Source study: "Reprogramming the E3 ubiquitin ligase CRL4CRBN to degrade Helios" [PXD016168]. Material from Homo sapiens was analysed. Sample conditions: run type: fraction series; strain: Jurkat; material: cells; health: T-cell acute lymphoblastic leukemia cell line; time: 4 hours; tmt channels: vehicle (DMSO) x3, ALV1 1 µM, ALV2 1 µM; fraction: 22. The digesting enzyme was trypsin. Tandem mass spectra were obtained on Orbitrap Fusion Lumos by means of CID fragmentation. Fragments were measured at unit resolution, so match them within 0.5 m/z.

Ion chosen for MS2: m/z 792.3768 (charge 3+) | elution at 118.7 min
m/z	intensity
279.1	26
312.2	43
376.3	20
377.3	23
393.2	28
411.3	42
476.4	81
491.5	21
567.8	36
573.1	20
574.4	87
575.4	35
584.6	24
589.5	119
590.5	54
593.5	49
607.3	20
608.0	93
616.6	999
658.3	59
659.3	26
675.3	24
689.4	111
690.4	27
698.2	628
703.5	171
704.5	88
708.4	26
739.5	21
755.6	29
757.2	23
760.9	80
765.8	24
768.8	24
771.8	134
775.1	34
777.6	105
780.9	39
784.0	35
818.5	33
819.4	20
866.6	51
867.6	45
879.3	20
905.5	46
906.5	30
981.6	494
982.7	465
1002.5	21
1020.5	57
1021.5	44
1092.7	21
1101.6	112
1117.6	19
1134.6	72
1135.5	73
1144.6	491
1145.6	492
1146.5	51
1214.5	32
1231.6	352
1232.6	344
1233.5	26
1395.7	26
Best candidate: [+229.1629]-FVINYDYPNS[+27.9949]SEDYVHR
Probability: 75%
Lower-ranked matches: [+229.1629]-FVINYDYPNSS[+27.9949]EDYVHR, probability 15%
Same sequence; the site is what is uncertain.
Species: Homo sapiens
Interpreted peaks, assuming the first:
y2	312.2
b1	377.3
y3	411.3
b2	476.4
y9²⁺	567.8
y4	574.4
y4+i	575.4
b3	589.5
b3+i	590.5
y10²⁺	616.6
y5	689.4
y5+i	690.4
y11²⁺	698.2
b4	703.5
b4+i	704.5
y12²⁺	755.6
y6	818.5
y6+i	819.4
b5	866.6
y7	905.5
y7+i	906.5
b6	981.6
y8-H2O	1002.5
y8	1020.5
y8+i	1021.5
y9	1134.6
b7	1144.6
y10	1231.6
y10+i	1232.6